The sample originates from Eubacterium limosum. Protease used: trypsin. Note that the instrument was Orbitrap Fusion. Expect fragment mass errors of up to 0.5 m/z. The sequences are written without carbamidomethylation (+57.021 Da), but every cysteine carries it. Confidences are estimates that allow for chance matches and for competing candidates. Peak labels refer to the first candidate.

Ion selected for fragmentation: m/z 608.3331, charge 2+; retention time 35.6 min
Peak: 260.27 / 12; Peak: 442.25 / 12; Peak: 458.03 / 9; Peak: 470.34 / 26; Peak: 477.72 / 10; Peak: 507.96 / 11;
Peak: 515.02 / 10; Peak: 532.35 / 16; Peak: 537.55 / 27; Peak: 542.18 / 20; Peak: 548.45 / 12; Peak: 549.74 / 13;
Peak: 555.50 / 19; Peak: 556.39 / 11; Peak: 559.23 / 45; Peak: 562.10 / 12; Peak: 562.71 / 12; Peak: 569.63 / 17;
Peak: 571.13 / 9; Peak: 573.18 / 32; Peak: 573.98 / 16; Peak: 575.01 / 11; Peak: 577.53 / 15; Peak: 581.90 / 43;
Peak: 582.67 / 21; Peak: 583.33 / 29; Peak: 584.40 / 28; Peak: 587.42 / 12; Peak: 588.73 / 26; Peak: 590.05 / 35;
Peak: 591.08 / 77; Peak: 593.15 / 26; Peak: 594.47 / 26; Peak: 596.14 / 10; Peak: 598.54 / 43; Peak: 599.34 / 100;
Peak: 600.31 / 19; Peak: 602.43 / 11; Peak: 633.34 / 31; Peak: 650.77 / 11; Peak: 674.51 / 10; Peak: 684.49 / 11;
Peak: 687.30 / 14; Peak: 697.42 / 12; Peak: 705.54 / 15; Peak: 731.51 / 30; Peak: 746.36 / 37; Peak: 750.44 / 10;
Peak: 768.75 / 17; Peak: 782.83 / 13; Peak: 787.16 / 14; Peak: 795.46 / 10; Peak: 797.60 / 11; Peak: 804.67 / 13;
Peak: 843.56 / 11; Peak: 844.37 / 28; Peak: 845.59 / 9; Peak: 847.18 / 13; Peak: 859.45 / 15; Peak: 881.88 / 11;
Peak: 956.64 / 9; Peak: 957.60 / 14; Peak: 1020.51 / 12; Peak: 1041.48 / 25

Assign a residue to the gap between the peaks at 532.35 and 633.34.
The gap amounts to 100.99; the matching residue is threonine (T) at residue mass 101.05.

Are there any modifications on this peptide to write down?
No reportable modification.

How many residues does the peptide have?
The peptide is 11 residues long.

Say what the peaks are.
* 470.34 = b5
* 532.35 = y4
* 583.33 = b6
* 599.34 = precursor-H2O²⁺
* 633.34 = y5
* 684.49 = b7
* 746.36 = y6
* 859.45 = y7
* 1041.48 = b10

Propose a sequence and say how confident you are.
DVAALLTDELR (prob. 99%)